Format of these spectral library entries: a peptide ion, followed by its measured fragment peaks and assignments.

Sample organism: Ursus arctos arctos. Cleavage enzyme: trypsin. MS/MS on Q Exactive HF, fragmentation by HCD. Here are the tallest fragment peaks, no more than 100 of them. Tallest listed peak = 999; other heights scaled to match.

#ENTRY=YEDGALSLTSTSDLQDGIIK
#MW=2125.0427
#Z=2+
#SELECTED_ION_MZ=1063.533
M/Z	intensity	Annotation
147.1132	99	y1
173.0566	63	internal DG
173.1293	47	internal LS-CO
197.1295	37
201.1241	62	internal LS
242.1507	83	internal LQ
244.0937	371	internal QD
260.1981	152	y2
265.1191	157	a2
284.0888	50	internal EDG-H2O
286.1412	46	internal DGI
291.1352	40
293.1139	259	b2
302.0986	59	internal EDG
311.1721	42
313.1155	35
319.1299	84
327.1310	79
328.1156	39
329.1876	52
345.1421	36
346.1782	35
355.1261	171
357.1782	127	internal DLQ
361.1782	45
362.1358	35
373.1371	139	internal EDGA
407.1579	88
408.1412	172	b3
426.2010	114
430.3038	460	y4
434.1574	35
444.2106	63	internal SDLQ
458.2250	47
465.1629	71	b4
468.2090	91
473.1682	39
475.2196	41
486.2220	88
490.1920	47
491.1790	114
508.2061	183	a5
518.1871	57	b5-H2O
520.2407	35
521.2301	39
533.2207	47
534.1789	70
536.2009	195	b5
545.3337	214	y5
555.2431	66
576.2733	38
578.2146	39
604.2645	150
605.2118	105
621.2935	105	a6
631.2744	52	b6-H2O
647.2666	96
649.2869	94	b6
655.3806	34	y6-H2O
656.3725	62
673.3947	152	y6
691.2969	36
718.3070	144	b7-H2O
729.3406	35
736.3124	78	b7
786.4800	285	y7
787.5007	59
805.3920	44
830.3817	37
831.3926	51	b8-H2O
849.4005	35	b8
901.5054	144	y8
905.3968	36
917.4329	34
987.5436	87
988.5368	343	y9
990.4970	45
1000.4634	35
1018.4714	69
1045.4130	58
1048.4846	41
1089.5854	250	y10
1131.5510	47
1158.5947	46	y11-H2O
1176.6150	631	y11
1200.5692	36
1241.6438	36
1259.6503	72	y12-H2O
1277.6647	999	y12
1372.7279	59	y13-H2O
1390.7474	449	y13
1441.7467	39
1459.7671	111	y14-H2O
1460.7445	48	y14-NH3
1477.7811	884	y14
1573.8457	42	y15-NH3
1590.8669	359	y15
1661.8844	44	y16
1718.9202	47	y17
1833.9385	43	y18
Confidence: 99%

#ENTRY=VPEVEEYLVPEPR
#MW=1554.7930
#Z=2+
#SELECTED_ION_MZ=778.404
M/Z	intensity	Annotation
110.0714	51
120.0808	100
125.7249	22
129.1027	128
130.0866	24
136.0630	28
136.0755	131	immonium Y
147.1124	46
152.0564	27
157.1335	54
169.1335	192	a2
173.1284	157
175.1189	81	y1
183.1125	36
185.1651	22
197.1284	255	b2
199.1075	252	internal PE-CO
201.0862	21
201.1232	98	internal EV-CO
212.1395	27
215.1388	30
226.1171	25
227.1025	738	internal PE
229.1183	82	internal EV
234.1450	24
244.1296	25
244.1649	36
255.1458	112	y2-NH3
259.0917	38	internal EE
272.1718	771	y2
283.1390	25
298.1759	58	a3
302.2218	58
308.1598	34	b3-H2O
326.1260	28
326.1706	730	b3
338.1354	24
340.1899	21
358.1624	61	internal EVE
397.2435	128	a4
404.1514	39
409.2048	28
422.1567	28	internal EEY
425.2388	126	b4
427.2161	41
437.2031	27
455.2134	237	internal PEVE
481.2397	82	y4-NH3
498.2671	999	y4
517.2299	23
521.2283	29
524.3337	25
526.2886	39	a5
535.2388	40	internal EEYL
554.2842	93	b5
556.2621	37
584.2570	195	internal PEVEE
597.3363	479	y5
606.3121	26
634.3075	78
668.3821	21
669.3819	23
683.3245	93	b6
710.4201	418	y6
719.3208	48
719.8615	50	y12-H2O++
728.8690	149	y12++
729.3795	94
732.3603	24
733.3583	31
747.3181	183	internal PEVEEY
750.3583	46
752.4454	23
760.4107	56
769.4009	27	parent-H2O++
818.3915	47	a7
819.4116	24
832.4052	40
846.3858	74	b7
860.4024	175
873.4828	590	y7
880.4652	23
881.4608	27
931.4798	27	a8
959.4727	131	b8
972.5212	59
984.5052	30
1002.5253	542	y8
1030.5447	57
1031.5353	42
1087.5513	57
1113.5553	55	y9-H2O
1128.5488	64
1131.5669	838	y9
1216.5985	54
1230.6345	540	y10
1329.6938	28
1341.6681	76	y11-H2O
1359.6780	370	y11
1456.7323	82	y12
Confidence: 99%

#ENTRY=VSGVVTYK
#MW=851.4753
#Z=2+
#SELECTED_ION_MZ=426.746
M/Z	intensity	Annotation
60.0453	14	immonium S
70.0660	87
72.0817	999	immonium V
74.0610	18	immonium T
84.0452	35
84.0817	76	immonium K-NH3
86.0974	82
101.0717	14
102.0558	49
110.0720	42
111.0924	12
116.0172	18
120.0816	104
129.0662	10
129.1029	111	y1-H2O
130.0870	51	y1-NH3
133.0435	14
136.0764	103	immonium Y
141.1024	23
147.1133	101	y1
155.1183	16
157.0981	12	internal GV
159.1135	149	a2
169.0976	11	b2-H2O
171.1500	18	internal VV-CO
173.1295	15	internal VT-CO
175.1196	19
187.1086	88	b2
199.1436	10	internal VV
201.0698	16
201.1236	37	internal VT
210.5174	32
226.1196	33	b3-H2O
237.1251	35
244.1301	61	b3
244.1657	14
256.1664	15	internal GVV
292.1670	13	y2-H2O
301.1894	28
302.2203	11
310.1775	105	y2
315.2045	16	a4
327.1665	12
339.2035	15
343.1977	17	b4
343.2377	12
345.1791	11
357.2158	22	internal GVVT
403.1985	13
411.2251	128	y3
430.2324	14
444.2420	21
490.2333	20
492.2853	10	y4-H2O
501.2108	12
510.2973	67	y4
559.2725	15
589.3035	18
609.3629	14	y5
630.3112	15
666.3852	85	y6
753.4163	104	y7
Confidence: 99%

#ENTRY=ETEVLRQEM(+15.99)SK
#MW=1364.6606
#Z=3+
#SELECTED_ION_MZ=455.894
M/Z	intensity	Annotation
102.0553	630	a1
110.0715	41
112.0760	39
112.0870	30	immonium R-NH3
129.1023	396	y1-H2O
130.0500	71
130.0864	158	y1-NH3
139.0869	53
140.0706	639
147.1126	222	y1
150.0547	40
158.0804	65
167.0816	153
168.0645	56
169.0605	54
173.1286	41
175.1191	78
183.1127	162
185.0917	430
185.1645	33
195.0762	194
198.1235	38
199.1079	33
201.1229	129	internal EV-CO
203.1026	147	a2
204.1338	33
210.0331	43
213.0871	308	b2-H2O
216.1342	108	y2-H2O
229.1172	47	internal EV
231.0974	85	b2
234.1447	208	y2
253.1657	75
270.1927	32	internal LR
289.1611	43
296.1237	91
314.1345	35
317.1819	78	y3-CH4SO
324.1188	168
342.1294	187	b3-H2O
351.1656	43
365.6949	167	y6-CH4SO++
369.2604	32	internal VLR
381.1797	102	y3
386.5237	53
387.1966	28
388.2324	64
389.1810	75	y6-NH3++
395.1956	33
397.6946	353	y6++
413.2125	42
413.2228	43
413.7255	66
414.2119	42	internal RQE
422.2373	634	y7-CH4SO++
441.1964	33	b4-H2O
445.2342	62	y7-H2O++
445.7263	117	y7-NH3++
446.2204	50
447.7411	30
454.2365	999	y7++
462.7680	33
463.2575	30
471.7718	431	y8-CH4SO++
480.2917	47
494.7667	36	y8-H2O++
495.2654	50
499.2967	31
503.7712	612	y8++
527.2892	420	internal LRQE
536.2932	379	y9-CH4SO++
550.7786	38
557.2576	34
559.2866	360	y9-H2O++
561.2479	28	internal RQEM(+15.99)
568.2919	459	y9++
574.2853	35	y5-CH4SO
586.8152	68	y10-CH4SO++
610.3290	58
618.8147	99	y10++
621.2563	44	y5-NH3
626.3630	65
638.2801	58	y5
674.3276	53
697.3554	48
709.3980	37
710.3919	32
715.3745	35
727.4083	59
730.3908	49
737.3934	104
755.4023	88
773.3921	35
779.3732	30
794.3840	35	y6
838.4393	46	b7-H2O
843.4562	38
902.4381	34
907.4683	84	y7
925.4752	33
Confidence: 99%